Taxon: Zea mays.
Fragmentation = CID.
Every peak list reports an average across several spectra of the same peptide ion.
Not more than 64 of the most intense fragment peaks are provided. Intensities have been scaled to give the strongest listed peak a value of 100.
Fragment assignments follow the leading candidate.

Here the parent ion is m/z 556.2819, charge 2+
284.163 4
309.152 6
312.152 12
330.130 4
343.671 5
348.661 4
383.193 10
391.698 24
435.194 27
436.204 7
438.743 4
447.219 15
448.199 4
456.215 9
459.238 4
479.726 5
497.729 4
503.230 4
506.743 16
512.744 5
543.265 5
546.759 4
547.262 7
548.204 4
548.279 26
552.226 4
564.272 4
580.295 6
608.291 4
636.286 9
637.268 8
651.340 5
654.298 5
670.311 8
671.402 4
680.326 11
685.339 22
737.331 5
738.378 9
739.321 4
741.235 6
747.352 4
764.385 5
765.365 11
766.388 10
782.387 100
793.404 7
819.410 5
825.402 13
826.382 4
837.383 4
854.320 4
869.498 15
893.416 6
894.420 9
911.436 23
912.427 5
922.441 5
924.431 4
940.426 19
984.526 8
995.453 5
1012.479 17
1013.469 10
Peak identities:
mz,ion
312.152,b3-18
391.698,y6(2+)
435.194,y3
436.204,y3 isotope
447.219,y7-18(2+)
456.215,y7(2+)
497.729,y8-18(2+)
506.743,y8(2+)
547.262,parent-18(2+)
548.279,y4
564.272,b5
636.286,internal PHIC(+57.02)Q
685.339,y5
765.365,y6-17
782.387,y6
837.383,b7
893.416,y7-18
911.436,y7
912.427,y7 isotope
995.453,y8-17
1012.479,y8
1013.469,y8 isotope
Assignment: VTEPHIC(+57.02)QK [99%]
Formula: C47H78N14O15S
Calculated monoisotopic mass: 1110.5492 Da
Order not shown by the fragments: Q8-K9